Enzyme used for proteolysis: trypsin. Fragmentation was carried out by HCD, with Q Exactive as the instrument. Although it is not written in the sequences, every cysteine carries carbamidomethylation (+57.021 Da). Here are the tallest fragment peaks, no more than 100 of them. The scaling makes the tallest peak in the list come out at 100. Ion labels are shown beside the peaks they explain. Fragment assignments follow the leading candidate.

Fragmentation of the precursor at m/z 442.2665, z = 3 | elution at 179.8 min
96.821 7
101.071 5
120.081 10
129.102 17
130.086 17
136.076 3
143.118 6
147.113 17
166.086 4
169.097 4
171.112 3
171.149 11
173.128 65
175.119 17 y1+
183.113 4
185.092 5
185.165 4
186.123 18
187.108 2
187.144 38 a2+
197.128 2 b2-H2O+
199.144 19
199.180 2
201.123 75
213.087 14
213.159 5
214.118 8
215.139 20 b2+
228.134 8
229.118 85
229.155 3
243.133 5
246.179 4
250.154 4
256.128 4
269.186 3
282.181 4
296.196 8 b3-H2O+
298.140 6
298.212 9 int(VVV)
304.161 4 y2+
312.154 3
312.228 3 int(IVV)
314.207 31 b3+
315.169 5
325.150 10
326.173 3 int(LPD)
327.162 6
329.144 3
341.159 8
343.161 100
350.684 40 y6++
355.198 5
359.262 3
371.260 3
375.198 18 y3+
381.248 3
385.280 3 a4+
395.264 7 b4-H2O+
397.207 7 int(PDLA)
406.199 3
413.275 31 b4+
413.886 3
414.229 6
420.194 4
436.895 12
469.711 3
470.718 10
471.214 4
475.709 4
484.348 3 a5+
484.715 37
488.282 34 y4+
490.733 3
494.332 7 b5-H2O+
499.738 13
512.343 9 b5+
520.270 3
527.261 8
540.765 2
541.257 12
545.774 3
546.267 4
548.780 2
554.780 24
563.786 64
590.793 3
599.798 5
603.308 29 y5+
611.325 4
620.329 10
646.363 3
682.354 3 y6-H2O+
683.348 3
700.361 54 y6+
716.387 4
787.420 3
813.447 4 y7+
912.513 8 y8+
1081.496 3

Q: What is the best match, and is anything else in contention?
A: TIVVVLPDLAER
Conf.: confident

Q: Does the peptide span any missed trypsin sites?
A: It has none.